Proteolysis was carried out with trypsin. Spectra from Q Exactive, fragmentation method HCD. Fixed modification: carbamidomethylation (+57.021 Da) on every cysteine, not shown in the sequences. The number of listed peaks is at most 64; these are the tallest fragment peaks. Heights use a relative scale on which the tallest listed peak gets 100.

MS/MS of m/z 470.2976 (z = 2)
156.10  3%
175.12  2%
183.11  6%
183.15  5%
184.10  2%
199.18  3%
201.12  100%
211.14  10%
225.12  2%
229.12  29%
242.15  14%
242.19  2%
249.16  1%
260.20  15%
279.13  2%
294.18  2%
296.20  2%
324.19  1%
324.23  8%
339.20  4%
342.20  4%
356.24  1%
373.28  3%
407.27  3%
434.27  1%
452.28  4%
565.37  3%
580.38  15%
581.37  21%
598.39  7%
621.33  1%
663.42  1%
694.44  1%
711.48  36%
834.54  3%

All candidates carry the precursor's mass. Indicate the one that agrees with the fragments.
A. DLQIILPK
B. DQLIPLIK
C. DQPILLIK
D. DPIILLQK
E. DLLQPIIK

E. Matches among the b and y ions: 3 for A, 2 for B, 2 for C, 0 for D and 7 for E.

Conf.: 0.95
Labelled peaks: 260.20: y2, 373.28: y3, 598.39: y5, 711.48: y6, 356.24: y6 2+, 229.12: b2, 342.20: b3, 242.19: y2-H2O, 581.37: y5-NH3, 694.44: y6-NH3, 324.19: b3-H2O, 201.12: a2, 183.15: int(PI-CO), 211.14: int(PI), 242.15: int(LQ), 324.23: int(PII), 339.20: int(LQP), 452.28: int(LLQP)